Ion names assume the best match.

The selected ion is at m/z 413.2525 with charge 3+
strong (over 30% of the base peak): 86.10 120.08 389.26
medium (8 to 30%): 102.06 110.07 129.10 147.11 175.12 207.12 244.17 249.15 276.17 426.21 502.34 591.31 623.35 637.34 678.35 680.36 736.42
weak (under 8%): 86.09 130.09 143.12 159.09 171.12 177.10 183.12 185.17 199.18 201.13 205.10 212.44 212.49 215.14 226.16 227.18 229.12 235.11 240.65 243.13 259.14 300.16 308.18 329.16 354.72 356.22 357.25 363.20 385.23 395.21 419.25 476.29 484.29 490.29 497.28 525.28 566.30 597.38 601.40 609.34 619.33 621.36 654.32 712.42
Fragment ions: 175.12 -> y1 +R; 276.17 -> y2 +T; 389.26 -> y3 +I; 502.34 -> y4 +L; 171.12 -> b2 +GI; 308.18 -> b3 +H; 395.21 -> b4 +S; 637.34 -> b6 +LE; 736.42 -> b7 +V; 259.14 -> y2-NH3; 490.29 -> b5-H2O; 619.33 -> b6-H2O; 143.12 -> a2; 609.34 -> a6; 86.10 -> imm(L/I); 102.06 -> imm(E); 110.07 -> imm(H)
Best match: GIHSLEVLITR
Estimated confidence: high
Also possible: none in contention
Modified residues: none
Formula: C55H96N16O16
Intensity explained: 39%
Bonds covered: 8 of 10
Peptide ends: one end was not made by the enzyme

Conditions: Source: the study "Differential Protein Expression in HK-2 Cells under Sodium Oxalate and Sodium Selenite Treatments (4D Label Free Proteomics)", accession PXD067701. This sample is of Homo sapiens origin. Experimental condition: strain: HK-2; material: cells. Cleavage enzyme: trypsin. Acquisition details: instrument Q Exactive, fragmentation HCD.